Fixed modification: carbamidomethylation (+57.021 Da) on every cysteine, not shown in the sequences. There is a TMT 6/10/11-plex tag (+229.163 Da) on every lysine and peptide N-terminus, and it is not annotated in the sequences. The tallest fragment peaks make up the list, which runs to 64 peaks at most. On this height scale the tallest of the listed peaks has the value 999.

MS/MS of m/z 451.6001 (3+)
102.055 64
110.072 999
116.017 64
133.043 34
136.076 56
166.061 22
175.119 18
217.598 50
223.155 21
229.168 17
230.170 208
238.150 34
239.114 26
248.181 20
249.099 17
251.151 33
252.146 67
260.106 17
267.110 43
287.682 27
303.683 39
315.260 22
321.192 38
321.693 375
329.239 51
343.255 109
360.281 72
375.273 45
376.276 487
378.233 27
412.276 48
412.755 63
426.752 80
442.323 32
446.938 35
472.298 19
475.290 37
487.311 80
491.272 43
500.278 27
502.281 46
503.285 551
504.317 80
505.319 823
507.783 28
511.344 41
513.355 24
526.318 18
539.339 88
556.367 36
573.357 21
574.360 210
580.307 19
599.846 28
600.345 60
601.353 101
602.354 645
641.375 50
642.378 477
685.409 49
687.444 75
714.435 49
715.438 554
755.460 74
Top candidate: VINEEYK [0.90]
Mods: only the fixed ones
Chemical formula: C56[13C]8H103N11[15N]2O18
Theoretical neutral mass: 1351.7753 Da
Mass error: +2.3 ppm
Matched intensity: 14%
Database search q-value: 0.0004
Measured neutral mass: 1351.778 Da
Peak assignments: y1 = 376.276, y2 = 539.339, b1 = 329.239, b2 = 442.323, b3 = 556.367, b4 = 685.409, E immonium = 102.055, Y immonium = 136.076, tag ion = 230.170

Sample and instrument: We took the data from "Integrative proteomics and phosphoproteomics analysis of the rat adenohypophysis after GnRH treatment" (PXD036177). Sampled organism(s): Rattus norvegicus. Conditions of this sample: material: adenohypophysis; multiplexed conditions: negative control and GnRH (gonadorelin) treated. For digestion, trypsin was used. The mass spectrometer used was Q Exactive HF, with HCD as the fragmentation method.